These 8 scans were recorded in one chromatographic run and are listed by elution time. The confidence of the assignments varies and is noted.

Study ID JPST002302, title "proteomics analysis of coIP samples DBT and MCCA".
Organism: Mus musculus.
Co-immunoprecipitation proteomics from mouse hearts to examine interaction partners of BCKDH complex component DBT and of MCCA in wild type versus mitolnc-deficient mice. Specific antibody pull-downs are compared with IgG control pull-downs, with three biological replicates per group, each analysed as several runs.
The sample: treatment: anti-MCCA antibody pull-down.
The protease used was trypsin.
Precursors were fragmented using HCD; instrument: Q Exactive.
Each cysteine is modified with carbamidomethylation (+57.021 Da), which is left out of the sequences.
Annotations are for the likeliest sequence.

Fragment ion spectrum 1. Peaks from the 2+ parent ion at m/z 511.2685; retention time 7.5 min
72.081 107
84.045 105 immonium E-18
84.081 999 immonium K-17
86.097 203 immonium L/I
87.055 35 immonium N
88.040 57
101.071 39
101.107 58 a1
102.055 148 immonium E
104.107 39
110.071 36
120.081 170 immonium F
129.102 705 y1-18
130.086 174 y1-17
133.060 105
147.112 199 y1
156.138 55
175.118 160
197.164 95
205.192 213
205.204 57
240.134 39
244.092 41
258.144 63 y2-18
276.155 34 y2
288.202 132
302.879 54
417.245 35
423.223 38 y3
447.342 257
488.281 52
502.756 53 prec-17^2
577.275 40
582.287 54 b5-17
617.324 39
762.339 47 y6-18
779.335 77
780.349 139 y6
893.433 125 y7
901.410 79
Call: KIQ[Deamidated]NNFEK, probability 55%; or KIQNN[Deamidated]FEK, probability 25%; or KIQN[Deamidated]NFEK, probability 15%
Observed mass: 1020.522 Da

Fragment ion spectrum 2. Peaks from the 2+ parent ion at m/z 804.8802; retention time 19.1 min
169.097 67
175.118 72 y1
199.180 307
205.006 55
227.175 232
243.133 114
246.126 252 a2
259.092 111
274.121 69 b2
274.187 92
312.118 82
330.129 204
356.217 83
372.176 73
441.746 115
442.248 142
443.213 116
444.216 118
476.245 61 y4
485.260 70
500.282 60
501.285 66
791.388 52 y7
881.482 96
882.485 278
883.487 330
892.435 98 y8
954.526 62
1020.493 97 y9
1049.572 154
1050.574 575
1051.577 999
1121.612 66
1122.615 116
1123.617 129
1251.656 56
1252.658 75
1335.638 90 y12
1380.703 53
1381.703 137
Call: [Carbamyl]-MVDSLQTSLDAETR, probability 35%
Observed mass: 1607.746 Da

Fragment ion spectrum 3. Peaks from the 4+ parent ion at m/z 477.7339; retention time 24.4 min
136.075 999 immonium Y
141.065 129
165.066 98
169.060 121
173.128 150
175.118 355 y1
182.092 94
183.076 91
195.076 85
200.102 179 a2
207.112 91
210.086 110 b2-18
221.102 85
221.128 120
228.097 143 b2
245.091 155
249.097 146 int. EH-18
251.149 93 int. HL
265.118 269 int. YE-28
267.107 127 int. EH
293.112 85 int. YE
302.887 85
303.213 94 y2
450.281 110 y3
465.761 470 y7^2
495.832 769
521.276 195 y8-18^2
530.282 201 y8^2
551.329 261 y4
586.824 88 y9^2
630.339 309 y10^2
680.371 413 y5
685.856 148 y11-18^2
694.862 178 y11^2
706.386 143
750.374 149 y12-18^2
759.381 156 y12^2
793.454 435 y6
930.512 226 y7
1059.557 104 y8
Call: [Acetyl]-NAYEESLEHLETFKR, probability 80%
Observed mass: 1906.906 Da

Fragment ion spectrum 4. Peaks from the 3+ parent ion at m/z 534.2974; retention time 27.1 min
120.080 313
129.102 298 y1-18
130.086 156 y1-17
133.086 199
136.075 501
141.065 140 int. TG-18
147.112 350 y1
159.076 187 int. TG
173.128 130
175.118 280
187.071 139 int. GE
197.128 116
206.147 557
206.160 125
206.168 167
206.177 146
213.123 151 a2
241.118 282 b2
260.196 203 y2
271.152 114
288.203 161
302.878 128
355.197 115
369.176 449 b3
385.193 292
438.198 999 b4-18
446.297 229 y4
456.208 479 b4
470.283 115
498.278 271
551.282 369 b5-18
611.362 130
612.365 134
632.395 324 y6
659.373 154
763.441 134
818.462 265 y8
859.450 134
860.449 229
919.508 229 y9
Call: [Delta:H(2)C(2)]-VDQSILTGESVSVIK, probability 90%
Theoretical neutral mass: 1599.8720 Da
Observed mass: 1599.870 Da

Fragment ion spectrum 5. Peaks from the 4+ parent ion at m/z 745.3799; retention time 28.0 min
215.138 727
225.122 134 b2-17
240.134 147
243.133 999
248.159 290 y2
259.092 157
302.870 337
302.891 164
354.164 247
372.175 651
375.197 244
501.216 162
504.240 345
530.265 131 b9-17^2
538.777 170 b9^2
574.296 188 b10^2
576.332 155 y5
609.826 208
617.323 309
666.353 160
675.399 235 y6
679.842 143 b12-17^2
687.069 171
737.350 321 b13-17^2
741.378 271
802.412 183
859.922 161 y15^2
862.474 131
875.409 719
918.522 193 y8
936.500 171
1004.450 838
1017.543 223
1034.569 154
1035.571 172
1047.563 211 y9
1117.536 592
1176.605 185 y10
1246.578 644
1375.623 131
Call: [Acetyl]-KALQEAHQQALDDLQAEEDKVNTLTK, probability 30%
Observed mass: 2977.490 Da

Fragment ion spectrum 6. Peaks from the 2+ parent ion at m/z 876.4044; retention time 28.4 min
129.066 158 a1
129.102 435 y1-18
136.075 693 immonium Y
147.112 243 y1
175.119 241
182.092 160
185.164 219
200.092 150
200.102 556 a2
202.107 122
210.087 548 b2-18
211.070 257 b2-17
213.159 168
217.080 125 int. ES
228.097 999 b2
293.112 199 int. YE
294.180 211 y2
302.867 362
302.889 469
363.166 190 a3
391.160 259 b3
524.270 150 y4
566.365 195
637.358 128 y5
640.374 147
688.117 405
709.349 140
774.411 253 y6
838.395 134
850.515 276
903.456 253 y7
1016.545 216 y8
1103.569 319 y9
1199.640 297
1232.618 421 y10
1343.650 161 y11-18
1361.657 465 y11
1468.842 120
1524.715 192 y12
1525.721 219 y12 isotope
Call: [Acetyl]-NAYEESLEHLETFK, probability 70%
Observed mass: 1750.794 Da

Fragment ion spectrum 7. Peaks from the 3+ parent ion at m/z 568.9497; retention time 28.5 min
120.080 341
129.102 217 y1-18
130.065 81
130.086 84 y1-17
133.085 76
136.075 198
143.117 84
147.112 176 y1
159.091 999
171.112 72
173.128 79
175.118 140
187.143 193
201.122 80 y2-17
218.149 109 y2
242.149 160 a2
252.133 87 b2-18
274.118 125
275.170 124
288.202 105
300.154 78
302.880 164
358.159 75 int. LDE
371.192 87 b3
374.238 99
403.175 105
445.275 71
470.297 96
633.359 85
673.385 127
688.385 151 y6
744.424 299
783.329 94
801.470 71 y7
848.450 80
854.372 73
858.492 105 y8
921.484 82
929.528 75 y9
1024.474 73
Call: [Acetyl]-NLTEEM[Oxidation]AGLDEIIAK, probability 85%
Theoretical neutral mass: 1703.8288 Da
Observed mass: 1703.827 Da

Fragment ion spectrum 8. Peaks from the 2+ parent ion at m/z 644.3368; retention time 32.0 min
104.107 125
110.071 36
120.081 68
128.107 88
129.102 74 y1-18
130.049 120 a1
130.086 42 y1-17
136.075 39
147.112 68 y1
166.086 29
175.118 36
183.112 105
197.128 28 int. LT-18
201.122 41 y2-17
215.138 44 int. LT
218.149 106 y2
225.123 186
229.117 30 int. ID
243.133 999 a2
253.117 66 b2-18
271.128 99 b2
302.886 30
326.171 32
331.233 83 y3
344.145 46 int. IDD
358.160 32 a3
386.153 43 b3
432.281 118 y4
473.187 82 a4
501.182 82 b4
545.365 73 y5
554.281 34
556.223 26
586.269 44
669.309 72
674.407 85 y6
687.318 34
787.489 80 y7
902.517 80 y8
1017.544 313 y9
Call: [Acetyl]-DIDDLELTLAK, probability 80%
Observed mass: 1286.659 Da